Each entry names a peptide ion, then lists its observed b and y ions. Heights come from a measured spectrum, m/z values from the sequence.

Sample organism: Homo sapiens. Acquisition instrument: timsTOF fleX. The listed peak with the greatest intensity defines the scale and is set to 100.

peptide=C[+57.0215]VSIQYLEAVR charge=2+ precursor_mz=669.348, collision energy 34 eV
peak_mz:588.281 | I:22 | annotation:b(5)
peak_mz:751.344 | I:32 | annotation:b(6)
peak_mz:878.473 | I:32 | annotation:y(7)
peak_mz:991.557 | I:100 | annotation:y(8)
peak_mz:993.471 | I:32 | annotation:b(8)
peak_mz:1078.589 | I:95 | annotation:y(9)

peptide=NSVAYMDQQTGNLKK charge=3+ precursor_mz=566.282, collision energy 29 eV
peak_mz:748.382 | I:94 | annotation:y(13)++
peak_mz:916.521 | I:72 | annotation:y(8)
peak_mz:1031.548 | I:100 | annotation:y(9)
peak_mz:1162.589 | I:80 | annotation:y(10)

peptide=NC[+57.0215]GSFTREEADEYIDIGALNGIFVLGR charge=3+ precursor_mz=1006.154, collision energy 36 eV
peak_mz:780.307 | I:47 | annotation:b(13)++
peak_mz:836.849 | I:35 | annotation:b(14)++
peak_mz:875.480 | I:70 | annotation:y(16)++
peak_mz:875.510 | I:10 | annotation:y(8)
peak_mz:894.362 | I:37 | annotation:b(15)++
peak_mz:932.994 | I:20 | annotation:y(17)++
peak_mz:950.905 | I:64 | annotation:b(16)++
peak_mz:952.394 | I:26 | annotation:b(8)
peak_mz:979.415 | I:100 | annotation:b(17)++
peak_mz:988.594 | I:10 | annotation:y(9)
peak_mz:1014.934 | I:48 | annotation:b(18)++
peak_mz:1059.631 | I:39 | annotation:y(10)
peak_mz:1071.476 | I:50 | annotation:b(19)++
peak_mz:1116.652 | I:42 | annotation:y(11)
peak_mz:1128.497 | I:58 | annotation:b(20)++
peak_mz:1213.550 | I:42 | annotation:b(22)++

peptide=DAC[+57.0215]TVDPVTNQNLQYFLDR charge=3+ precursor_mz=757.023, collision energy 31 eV
peak_mz:713.362 | I:44 | annotation:y(5)
peak_mz:841.420 | I:93 | annotation:y(6)
peak_mz:861.926 | I:76 | annotation:y(14)++
peak_mz:954.504 | I:74 | annotation:y(7)
peak_mz:959.414 | I:12 | annotation:b(9)
peak_mz:961.984 | I:100 | annotation:y(16)++
peak_mz:1068.547 | I:50 | annotation:y(8)

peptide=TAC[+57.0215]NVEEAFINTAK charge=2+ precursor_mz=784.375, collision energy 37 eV
peak_mz:675.277 | I:44 | annotation:b(6)
peak_mz:875.356 | I:45 | annotation:b(8)
peak_mz:893.473 | I:30 | annotation:y(8)
peak_mz:1022.425 | I:51 | annotation:b(9)
peak_mz:1022.515 | I:100 | annotation:y(9)
peak_mz:1121.584 | I:49 | annotation:y(10)
peak_mz:1135.509 | I:22 | annotation:b(10)

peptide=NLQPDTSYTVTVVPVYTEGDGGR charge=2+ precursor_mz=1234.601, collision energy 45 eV
peak_mz:919.416 | I:65 | annotation:b(8)
peak_mz:1020.463 | I:73 | annotation:b(9)
peak_mz:1050.485 | I:100 | annotation:y(10)
peak_mz:1119.532 | I:77 | annotation:b(10)
peak_mz:1149.553 | I:54 | annotation:y(11)

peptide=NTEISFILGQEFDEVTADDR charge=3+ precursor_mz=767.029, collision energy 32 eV
peak_mz:691.297 | I:50 | annotation:y(12)++
peak_mz:692.325 | I:9 | annotation:b(6)
peak_mz:804.381 | I:23 | annotation:y(14)++
peak_mz:805.369 | I:100 | annotation:y(7)
peak_mz:805.409 | I:22 | annotation:b(7)
peak_mz:877.915 | I:20 | annotation:y(15)++
peak_mz:918.493 | I:24 | annotation:b(8)
peak_mz:920.396 | I:8 | annotation:y(8)
peak_mz:921.431 | I:48 | annotation:y(16)++
peak_mz:975.515 | I:81 | annotation:b(9)
peak_mz:977.973 | I:55 | annotation:y(17)++
peak_mz:1042.495 | I:64 | annotation:y(18)++
peak_mz:1067.464 | I:91 | annotation:y(9)
peak_mz:1103.573 | I:29 | annotation:b(10)
peak_mz:1196.507 | I:74 | annotation:y(10)
peak_mz:1232.616 | I:84 | annotation:b(11)

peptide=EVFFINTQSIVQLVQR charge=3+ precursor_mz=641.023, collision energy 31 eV
peak_mz:643.365 | I:18 | annotation:y(11)++
peak_mz:742.457 | I:16 | annotation:y(6)
peak_mz:851.430 | I:22 | annotation:b(7)
peak_mz:855.541 | I:27 | annotation:y(7)
peak_mz:942.573 | I:100 | annotation:y(8)
peak_mz:979.488 | I:32 | annotation:b(8)
peak_mz:1066.520 | I:6 | annotation:b(9)
peak_mz:1070.632 | I:43 | annotation:y(9)
peak_mz:1171.679 | I:37 | annotation:y(10)

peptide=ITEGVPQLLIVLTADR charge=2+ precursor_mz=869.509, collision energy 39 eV
peak_mz:401.203 | I:23 | annotation:b(4)
peak_mz:838.467 | I:51 | annotation:b(8)
peak_mz:900.551 | I:34 | annotation:y(8)
peak_mz:951.551 | I:67 | annotation:b(9)
peak_mz:1013.635 | I:100 | annotation:y(9)
peak_mz:1064.635 | I:46 | annotation:b(10)
peak_mz:1141.694 | I:68 | annotation:y(10)
peak_mz:1163.703 | I:62 | annotation:b(11)
peak_mz:1238.747 | I:61 | annotation:y(11)

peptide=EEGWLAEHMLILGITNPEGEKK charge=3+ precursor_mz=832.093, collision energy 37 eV
peak_mz:902.458 | I:31 | annotation:y(8)
peak_mz:904.456 | I:16 | annotation:b(16)++
peak_mz:904.982 | I:42 | annotation:y(16)++
peak_mz:940.501 | I:100 | annotation:y(17)++
peak_mz:952.416 | I:37 | annotation:b(8)
peak_mz:997.043 | I:37 | annotation:y(18)++
peak_mz:1015.542 | I:8 | annotation:y(9)
peak_mz:1072.563 | I:15 | annotation:y(10)
peak_mz:1083.456 | I:17 | annotation:b(9)
peak_mz:1090.083 | I:56 | annotation:y(19)++
peak_mz:1118.593 | I:17 | annotation:y(20)++
peak_mz:1185.647 | I:10 | annotation:y(11)

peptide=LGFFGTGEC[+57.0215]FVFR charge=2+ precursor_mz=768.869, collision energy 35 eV
peak_mz:809.383 | I:11 | annotation:b(8)
peak_mz:914.419 | I:29 | annotation:y(7)
peak_mz:1015.467 | I:66 | annotation:y(8)
peak_mz:1072.488 | I:100 | annotation:y(9)
peak_mz:1219.556 | I:24 | annotation:y(10)

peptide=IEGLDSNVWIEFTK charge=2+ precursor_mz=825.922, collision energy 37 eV
peak_mz:823.435 | I:88 | annotation:y(6)
peak_mz:828.410 | I:65 | annotation:b(8)
peak_mz:922.503 | I:68 | annotation:y(7)
peak_mz:1014.489 | I:90 | annotation:b(9)
peak_mz:1036.546 | I:52 | annotation:y(8)
peak_mz:1123.578 | I:100 | annotation:y(9)
peak_mz:1238.605 | I:17 | annotation:y(10)

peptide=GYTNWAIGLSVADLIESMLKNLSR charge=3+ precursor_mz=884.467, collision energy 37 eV
peak_mz:806.383 | I:49 | annotation:b(7)
peak_mz:861.497 | I:25 | annotation:y(7)
peak_mz:863.405 | I:72 | annotation:b(8)
peak_mz:894.998 | I:48 | annotation:y(16)++
peak_mz:923.509 | I:100 | annotation:y(17)++
peak_mz:948.530 | I:12 | annotation:y(8)
peak_mz:976.489 | I:13 | annotation:b(9)
peak_mz:980.051 | I:55 | annotation:y(18)++
peak_mz:1015.569 | I:28 | annotation:y(19)++
peak_mz:1063.521 | I:55 | annotation:b(10)
peak_mz:1077.572 | I:47 | annotation:y(9)
peak_mz:1108.609 | I:77 | annotation:y(20)++

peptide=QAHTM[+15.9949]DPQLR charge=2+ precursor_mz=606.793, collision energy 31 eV
peak_mz:775.377 | I:14 | annotation:y(6)
peak_mz:876.424 | I:17 | annotation:y(7)
peak_mz:1013.483 | I:90 | annotation:y(8)
peak_mz:1038.467 | I:100 | annotation:b(9)
peak_mz:1084.520 | I:52 | annotation:y(9)